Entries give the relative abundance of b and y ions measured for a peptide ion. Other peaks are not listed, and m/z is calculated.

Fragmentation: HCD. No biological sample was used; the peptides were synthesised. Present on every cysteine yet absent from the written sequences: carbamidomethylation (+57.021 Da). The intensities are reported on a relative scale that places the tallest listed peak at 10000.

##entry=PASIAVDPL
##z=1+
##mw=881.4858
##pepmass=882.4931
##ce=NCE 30
        mz  intensity        Ion
    169.10       2000         b2
    229.15       3201         y2
    256.13       5400         b3
    344.18       1801         y3
    369.21       3899         b4
    440.25      10000         b5
    539.32       3701         b6
    654.35       7300         b7

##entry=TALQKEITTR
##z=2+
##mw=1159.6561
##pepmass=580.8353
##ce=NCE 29
        mz  intensity        Ion
    173.09       4900         b2
    175.12        900         y1
    276.17        500         y2
    286.18       2300         b3
    374.22        700      y6^2+
    377.21       2000         y3
    414.23       1300         b4
    438.25       1400      y7^2+
    490.30       1899         y4
    494.79      10000      y8^2+
    530.31       3201      y9^2+
    542.33        200         b5
    619.34       6401         y5
    671.37        700         b6
    747.44       8398         y6
    784.46        400         b7
    875.49       5200         y7
    885.50        100         b8
    988.58       2000         y8

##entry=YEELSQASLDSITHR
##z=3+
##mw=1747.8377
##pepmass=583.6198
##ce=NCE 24
        mz  intensity        Ion
    175.12        200         y1
    293.11       4600         b2
    307.17        300      y5^2+
    364.69        200      y6^2+
    413.23        600         y3
    421.23        200      y7^2+
    422.16       1500         b3
    464.75        300      y8^2+
    500.26        500      y9^2+
    526.31        200         y4
    535.24        500         b4
    564.29        600     y10^2+
    607.81       3899     y11^2+
    613.34        500         y5
    622.27        100         b5
    664.35       2900     y12^2+
    728.37        900         y6
    728.87      10000     y13^2+
    750.33        100         b6
    793.39       2000     y14^2+
    821.37        100         b7
    841.45        300         y7
    928.48        500         y8
    999.52        300         y9

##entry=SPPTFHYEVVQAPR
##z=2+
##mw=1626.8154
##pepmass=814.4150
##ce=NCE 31
        mz  intensity        Ion
    175.12       1600         y1
    185.09       4800         b2
    272.17       1600         y2
    282.14        800         b3
    343.21       1200         y3
    383.19       1200         b4
    471.27       1200         y4
    530.26       1200         b5
    549.79       2000      y9^2+
    570.34       1600         y5
    623.32       1200     y10^2+
    667.32       1200         b6
    669.40       2000         y6
    673.85        400     y11^2+
    722.37       4800     y12^2+
    770.90      10000     y13^2+
    798.45       3999         y7
    830.38       1200         b7
    959.43        400         b8
    961.51       7598         y8
   1098.57       6802         y9
   1245.64       2000        y10
   1346.69       2800        y11
   1356.66        400        b12
   1443.74       6802        y12

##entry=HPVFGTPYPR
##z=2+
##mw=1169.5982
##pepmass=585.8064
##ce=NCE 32
        mz  intensity        Ion
    175.12        600         y1
    235.12       7500         b2
    272.17        500         y2
    317.17        500      y5^2+
    334.19        600         b3
    435.24        100         y3
    481.26        300         b4
    517.28       3000      y9^2+
    532.29       2300         y4
    633.34        500         y5
    639.32        100         b6
    690.36       2900         y6
    837.43      10000         y7
    899.44        100         b8
    936.49       5898         y8
    996.49        200         b9
   1033.55       6899         y9

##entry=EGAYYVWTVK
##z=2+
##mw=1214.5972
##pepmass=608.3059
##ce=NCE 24
        mz  intensity        Ion
    147.11       1000         y1
    187.07       1100         b2
    246.18        600         y2
    258.11       1700         b3
    347.23       1600         y3
    398.22        400      y6^2+
    421.17        500         b4
    479.76       1400      y7^2+
    533.31       5200         y4
    584.24        200         b5
    632.38       7900         y5
    683.30        200         b6
    795.44      10000         y6
    958.50       3501         y7
   1029.54       1100         y8
   1086.56        400         y9

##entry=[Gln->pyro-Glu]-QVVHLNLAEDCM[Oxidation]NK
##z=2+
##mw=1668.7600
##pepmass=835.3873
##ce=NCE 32
        mz  intensity        Ion
    147.11        800         y1
    261.16       1600         y2
    310.18        100         b3
    408.19        600         y3
    429.75        200      b8^2+
    447.24      10000         b4
    560.32       2700         b5
    568.22       1500         y4
    674.36       3301         b6
    680.80       1700     y11^2+
    683.25        900         y5
    730.34        300     y12^2+
    787.45       2400         b7
    812.29        800         y6
    858.48       1500         b8
    883.33       1300         y7
    987.53        800         b9
    996.41        700         y8
   1102.55       1200        b10
   1110.46       1600         y9
   1223.54        800        y10
   1262.58        400        b11
   1360.60        100        y11
   1409.62        100        b12
   1459.67        100        y12

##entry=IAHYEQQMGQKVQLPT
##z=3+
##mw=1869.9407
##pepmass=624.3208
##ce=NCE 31
        mz  intensity        Ion
    120.07        800         y1
    217.12      10000         y2
    243.13        100      b4^2+
    322.19       1100         b3
    330.20        500         y3
    371.68        300      b6^2+
    435.71        400      b7^2+
    485.25        400         b4
    565.31        100     y10^2+
    614.29        600         b5
    657.82        200     b11^2+
    707.35        700     b12^2+
    742.35        700         b6
    771.38       1500     b13^2+
    827.92        600     b14^2+
    870.41       1000         b7
   1001.45        600         b8
   1058.47        200         b9
   1186.53        800        b10